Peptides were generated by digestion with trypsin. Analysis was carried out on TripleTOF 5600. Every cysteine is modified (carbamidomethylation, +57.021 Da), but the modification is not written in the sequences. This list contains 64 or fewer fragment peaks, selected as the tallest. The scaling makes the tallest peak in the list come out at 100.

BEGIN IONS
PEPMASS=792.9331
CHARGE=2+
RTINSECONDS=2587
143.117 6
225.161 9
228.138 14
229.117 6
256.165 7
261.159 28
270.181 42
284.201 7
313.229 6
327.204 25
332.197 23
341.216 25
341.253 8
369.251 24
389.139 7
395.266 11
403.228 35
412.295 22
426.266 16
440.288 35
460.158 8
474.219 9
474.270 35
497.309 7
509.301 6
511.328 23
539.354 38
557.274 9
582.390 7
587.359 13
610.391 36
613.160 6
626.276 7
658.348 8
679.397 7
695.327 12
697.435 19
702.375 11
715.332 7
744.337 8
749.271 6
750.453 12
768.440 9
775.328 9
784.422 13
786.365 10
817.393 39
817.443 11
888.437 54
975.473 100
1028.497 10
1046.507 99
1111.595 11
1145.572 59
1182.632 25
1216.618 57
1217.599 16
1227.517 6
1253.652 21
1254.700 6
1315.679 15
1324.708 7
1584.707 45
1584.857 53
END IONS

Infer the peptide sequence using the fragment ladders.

The neutral mass of the precursor (m/z 792.9331, 2+) is 1583.852 Da.

y ions in order from the C-terminus, measured from water plus a proton (19.018):
y2 261.159: +242.141 = a gap that could be E + L/I, or K + N
y3 332.197: +71.038 = A
y4 403.228: +71.031 = A
y5 474.270: +71.042 = A
y6 587.359: +113.089 = L/I
y7 702.375: +115.016 = D
y8 817.393: +115.018 = D
y9 888.437: +71.044 = A
y10 975.473: +87.036 = S
y11 1046.507: +71.034 = A
y12 1145.572: +99.065 = V
y13 1216.618: +71.046 = A
y14 1315.679: +99.061 = V
From the final y ion to the full peptide (MH+): 269.18 = a gap that could be L/I + R

b ladder (N-terminus first), start = proton (1.007):
b? 270.181: +269.174 = a gap that could be L/I + R
b? 369.251: +99.070 = V
b? 440.288: +71.037 = A
b? 539.354: +99.066 = V
b? 610.391: +71.037 = A
b? 697.435: +87.044 = S
b? 1111.595: +414.160 = a stretch of undetermined residues
b? 1182.632: +71.037 = A
b? 1253.652: +71.020 = A
b? 1324.708: +71.056 = A
What remains between the final b ion and the whole peptide (MH+, less water)? 242.14 = a gap that could be E + L/I, or K + N

From these steps alone: [269.174 Da]VAVASADDLAAA[242.141 Da]. Read L as L or I.

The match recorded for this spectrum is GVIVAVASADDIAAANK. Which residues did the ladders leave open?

GVI weighs 269.174, for the gap of 269.174.
NK weighs 242.138, for the gap of 242.141.
Total: 1583.852 Da calculated, 1583.852 Da from the precursor.

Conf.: near certain, 99%
Peak labels: 229.117: int. DI, 256.165: int. IAA, 261.159: y2, 270.181: b3, 327.204: int. IAAA, 332.197: y3, 341.216: int. VAVA, 341.253: a4, 369.251: b4, 403.228: y4, 440.288: b5, 474.270: y5, 539.354: b6, 587.359: y6, 610.391: b7, 658.348: y14++, 697.435: b8, 702.375: y7, 750.453: b9-H2O, 784.422: precursor-NH3++, 817.393: y8, 888.437: y9, 975.473: y10, 1028.497: y11-H2O, 1046.507: y11, 1111.595: b12, 1145.572: y12, 1182.632: b13, 1216.618: y13, 1253.652: b14, 1315.679: y14, 1324.708: b15, 1584.857: precursor